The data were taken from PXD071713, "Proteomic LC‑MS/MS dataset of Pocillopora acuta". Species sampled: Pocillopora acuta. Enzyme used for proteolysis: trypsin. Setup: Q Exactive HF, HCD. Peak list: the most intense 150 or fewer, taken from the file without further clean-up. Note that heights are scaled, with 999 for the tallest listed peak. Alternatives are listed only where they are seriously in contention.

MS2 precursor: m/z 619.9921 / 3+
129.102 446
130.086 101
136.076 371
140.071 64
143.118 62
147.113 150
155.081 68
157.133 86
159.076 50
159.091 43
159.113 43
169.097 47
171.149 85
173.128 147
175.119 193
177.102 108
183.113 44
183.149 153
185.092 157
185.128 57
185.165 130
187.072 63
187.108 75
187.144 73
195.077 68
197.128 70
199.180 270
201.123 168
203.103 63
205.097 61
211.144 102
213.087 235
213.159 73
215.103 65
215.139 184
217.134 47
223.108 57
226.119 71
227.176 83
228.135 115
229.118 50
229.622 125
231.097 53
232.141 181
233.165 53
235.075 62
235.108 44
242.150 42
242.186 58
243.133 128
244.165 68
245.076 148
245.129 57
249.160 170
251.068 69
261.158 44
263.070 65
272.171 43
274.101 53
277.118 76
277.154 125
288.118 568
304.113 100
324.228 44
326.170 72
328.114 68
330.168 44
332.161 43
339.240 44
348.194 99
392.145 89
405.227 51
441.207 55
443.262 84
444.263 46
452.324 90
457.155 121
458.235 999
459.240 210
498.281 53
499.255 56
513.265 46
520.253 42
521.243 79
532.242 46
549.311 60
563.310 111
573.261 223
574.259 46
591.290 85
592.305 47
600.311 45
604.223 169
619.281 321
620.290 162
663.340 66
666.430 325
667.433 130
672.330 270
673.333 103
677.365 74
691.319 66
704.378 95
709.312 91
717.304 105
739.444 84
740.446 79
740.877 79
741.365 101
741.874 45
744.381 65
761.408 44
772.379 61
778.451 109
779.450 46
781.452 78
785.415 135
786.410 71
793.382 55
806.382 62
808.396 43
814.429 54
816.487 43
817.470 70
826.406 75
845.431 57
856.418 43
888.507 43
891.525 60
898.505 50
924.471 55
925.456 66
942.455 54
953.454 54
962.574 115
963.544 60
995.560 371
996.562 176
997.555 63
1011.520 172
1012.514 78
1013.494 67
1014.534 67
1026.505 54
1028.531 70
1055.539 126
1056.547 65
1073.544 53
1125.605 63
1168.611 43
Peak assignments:
175.119 → y1 +R
232.141 → y2 +G
458.235 → y4 +PE
229.622 → y4 2+
573.261 → y5 +D
672.330 → y6 +V
785.415 → y7 +I
898.505 → y8 +I
995.560 → y9 +P
498.281 → y9 2+
231.097 → b2 +ET
1073.544 → b9
441.207 → y4-NH3
213.087 → b2-H2O
328.114 → b3-H2O
457.155 → b4-H2O
604.223 → b5-H2O
717.304 → b6-H2O
942.455 → b8-H2O
1055.539 → b9-H2O
740.877 → b13-NH3 2+
203.103 → a2
324.228 → internal-PII
339.240 → internal-LKP
392.145 → internal-DEF
452.324 → internal-LKPI
459.240 → y4 13C
574.259 → y5 13C
673.333 → y6 13C
996.562 → y9 13C
1056.547 → b9-H2O 13C
Top candidate: ETDEFLKPIIVDPEGR
Confidence: 0.99
Modifications: none
Precursor error: +1.3 ppm
Cleavages seen: 9 of 15
Neutral mass: 1856.954 Da